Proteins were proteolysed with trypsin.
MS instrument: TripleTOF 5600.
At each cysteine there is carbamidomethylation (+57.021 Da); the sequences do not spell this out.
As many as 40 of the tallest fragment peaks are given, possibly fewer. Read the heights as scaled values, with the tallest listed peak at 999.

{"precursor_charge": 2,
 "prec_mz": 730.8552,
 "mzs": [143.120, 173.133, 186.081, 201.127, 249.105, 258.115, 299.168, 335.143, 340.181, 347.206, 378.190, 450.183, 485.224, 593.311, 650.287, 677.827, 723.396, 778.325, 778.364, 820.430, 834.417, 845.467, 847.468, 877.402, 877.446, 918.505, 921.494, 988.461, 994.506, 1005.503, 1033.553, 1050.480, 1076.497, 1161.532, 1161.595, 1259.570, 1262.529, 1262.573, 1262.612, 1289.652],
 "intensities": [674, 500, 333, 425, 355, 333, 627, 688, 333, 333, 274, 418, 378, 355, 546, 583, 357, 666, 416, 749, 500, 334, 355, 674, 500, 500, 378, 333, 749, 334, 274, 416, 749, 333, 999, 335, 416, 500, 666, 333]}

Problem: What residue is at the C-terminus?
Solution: That is arginine (R).

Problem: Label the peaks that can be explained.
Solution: {"y2": 335.143, "y3": 450.183, "y5": 650.287, "y6": 778.364, "y7": 877.402, "y9": 1076.497, "y11": 1262.573, "y8-17": 988.461, "b10-17": 994.506, "internal AQV": 299.168}

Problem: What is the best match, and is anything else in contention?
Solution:
* VVGEAQVQSLDCR (confidence 0.99)